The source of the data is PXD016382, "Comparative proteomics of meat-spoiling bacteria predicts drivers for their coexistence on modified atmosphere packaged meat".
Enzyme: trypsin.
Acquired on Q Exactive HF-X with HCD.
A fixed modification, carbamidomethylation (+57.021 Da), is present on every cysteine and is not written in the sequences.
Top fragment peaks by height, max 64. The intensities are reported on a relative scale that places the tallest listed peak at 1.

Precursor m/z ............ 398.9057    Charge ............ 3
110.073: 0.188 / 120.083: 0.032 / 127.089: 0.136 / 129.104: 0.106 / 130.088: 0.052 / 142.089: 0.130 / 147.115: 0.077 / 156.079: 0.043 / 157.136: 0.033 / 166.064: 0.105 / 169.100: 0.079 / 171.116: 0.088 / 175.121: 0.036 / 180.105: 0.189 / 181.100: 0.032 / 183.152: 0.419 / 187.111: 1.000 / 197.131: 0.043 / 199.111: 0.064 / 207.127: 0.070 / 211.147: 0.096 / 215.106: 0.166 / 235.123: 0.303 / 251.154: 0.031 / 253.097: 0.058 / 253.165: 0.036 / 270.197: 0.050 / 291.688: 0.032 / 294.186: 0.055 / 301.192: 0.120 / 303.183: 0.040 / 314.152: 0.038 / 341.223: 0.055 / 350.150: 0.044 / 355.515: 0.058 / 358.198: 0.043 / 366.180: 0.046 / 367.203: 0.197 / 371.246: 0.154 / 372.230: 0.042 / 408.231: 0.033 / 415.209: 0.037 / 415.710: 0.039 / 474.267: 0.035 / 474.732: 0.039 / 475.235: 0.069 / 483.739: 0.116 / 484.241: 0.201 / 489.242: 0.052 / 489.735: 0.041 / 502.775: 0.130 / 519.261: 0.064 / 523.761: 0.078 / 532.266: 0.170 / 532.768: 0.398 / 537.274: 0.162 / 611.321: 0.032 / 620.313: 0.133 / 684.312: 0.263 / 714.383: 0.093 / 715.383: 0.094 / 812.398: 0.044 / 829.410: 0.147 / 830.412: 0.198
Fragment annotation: 147.115 is y1; 301.192 is y3; 372.230 is y4; 291.688 is y6^2; 130.088 is y1-NH3; 187.111 is y2-NH3; 169.100 is b2-NH3
Best hit: GKQIEGPLAPGK (0.90)
PTMs: none | Chemical formula: C53H91N15O16 | Matched intensity: 19% | Backbone bonds with an ion: 4 of 11 | Protein: Orotate phosphoribosyltransferase (pyrE, A0A1D2LXV8) | Order taken from the database: G1-G6, P7-L8, P10-G11